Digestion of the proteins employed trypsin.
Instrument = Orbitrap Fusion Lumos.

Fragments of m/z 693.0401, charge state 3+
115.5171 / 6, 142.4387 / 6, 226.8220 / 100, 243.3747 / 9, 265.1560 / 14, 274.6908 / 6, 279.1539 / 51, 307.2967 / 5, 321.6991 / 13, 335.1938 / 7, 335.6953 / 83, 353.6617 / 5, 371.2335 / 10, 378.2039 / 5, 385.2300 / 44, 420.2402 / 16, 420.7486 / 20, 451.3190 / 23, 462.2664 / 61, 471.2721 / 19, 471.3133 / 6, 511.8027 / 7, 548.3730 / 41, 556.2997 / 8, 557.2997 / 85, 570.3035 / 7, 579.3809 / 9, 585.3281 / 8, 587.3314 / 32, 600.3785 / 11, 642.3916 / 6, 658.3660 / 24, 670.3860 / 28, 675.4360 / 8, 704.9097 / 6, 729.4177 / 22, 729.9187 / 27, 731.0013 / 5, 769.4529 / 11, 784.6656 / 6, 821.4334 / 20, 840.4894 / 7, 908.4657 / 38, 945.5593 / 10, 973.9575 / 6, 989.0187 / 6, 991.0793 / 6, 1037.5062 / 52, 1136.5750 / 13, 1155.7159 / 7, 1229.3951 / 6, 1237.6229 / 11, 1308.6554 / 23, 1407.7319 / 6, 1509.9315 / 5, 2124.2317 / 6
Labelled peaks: 587.33: y5, 658.37: y6 +A, 821.43: y7 +Y, 908.47: y8 +S, 1037.51: y9 +E, 1136.58: y10 +V, 1237.62: y11 +T, 1308.66: y12 +A, 1407.73: y13 +V, 420.24: b1 +[TMTpro]-D, 557.30: b2 +H, 279.15: b2++, 670.39: b3 +L, 335.70: b3++, 769.45: b4 +V, 385.23: b4++, 840.49: b5 +A, 420.75: b5++, 471.27: b6++ +T, 585.33: b8++ +VE, 570.30: y5-NH3, 462.27: b6-H2O++, 511.80: b7-H2O++, 642.39: a3
Best candidate: [TMTpro]-DHLVATVESYAPLMAR (0.99)
Mods: a TMTpro tag on the N-terminus
Molecular formula: C86[13C]7H150N22[15N]2O27S
Monoisotopic mass: 2076.0999 Da
Error: -0.7 ppm
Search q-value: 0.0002
Residues the ladder does not order: P12-R16